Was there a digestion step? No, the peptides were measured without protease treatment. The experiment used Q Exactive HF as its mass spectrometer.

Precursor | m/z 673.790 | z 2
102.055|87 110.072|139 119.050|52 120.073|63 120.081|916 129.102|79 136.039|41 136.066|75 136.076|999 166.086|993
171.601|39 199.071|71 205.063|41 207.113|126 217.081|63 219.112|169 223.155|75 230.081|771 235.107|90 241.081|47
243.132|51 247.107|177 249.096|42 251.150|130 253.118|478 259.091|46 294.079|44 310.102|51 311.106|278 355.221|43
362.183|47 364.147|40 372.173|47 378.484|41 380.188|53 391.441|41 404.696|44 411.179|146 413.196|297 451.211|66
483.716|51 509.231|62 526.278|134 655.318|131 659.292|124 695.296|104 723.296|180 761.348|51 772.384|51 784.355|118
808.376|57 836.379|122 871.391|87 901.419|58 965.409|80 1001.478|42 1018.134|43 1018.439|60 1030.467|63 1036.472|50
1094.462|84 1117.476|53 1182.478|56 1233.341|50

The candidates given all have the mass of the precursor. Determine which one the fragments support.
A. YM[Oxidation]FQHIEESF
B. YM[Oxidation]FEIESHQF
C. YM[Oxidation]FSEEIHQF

It is A, YM[Oxidation]FQHIEESF. Matched fragment ions of the b and y series: 9 for A, 3 for B and 3 for C.

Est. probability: 0.99
Explained peaks: imm(E) = 102.055 | imm(H) = 110.072 | imm(F) = 120.081 | imm(Y) = 136.076 | y1 = 166.086 | ES-H2O internal = 199.071 | ES internal = 217.081 | HI-CO internal = 223.155 | y2-H2O = 235.107 | EE-H2O internal = 241.081 | IE internal = 243.132 | b2-CH4SO = 247.107 | HI internal = 251.150 | y2 = 253.118 | EE internal = 259.091 | b2 = 311.106 | y3-H2O = 364.147 | y6-H2O++ = 372.173 | FQH internal = 413.196 | HIEE internal = 509.231 | FQHI internal = 526.278 | b5-CH4SO = 659.292 | a5 = 695.296 | b5 = 723.296 | y6 = 761.348 | a6 = 808.376 | b6 = 836.379 | y7-H2O = 871.391 | b7-CH4SO = 901.419 | b7 = 965.409 | b8-CH4SO = 1030.467 | y8 = 1036.472 | b8 = 1094.462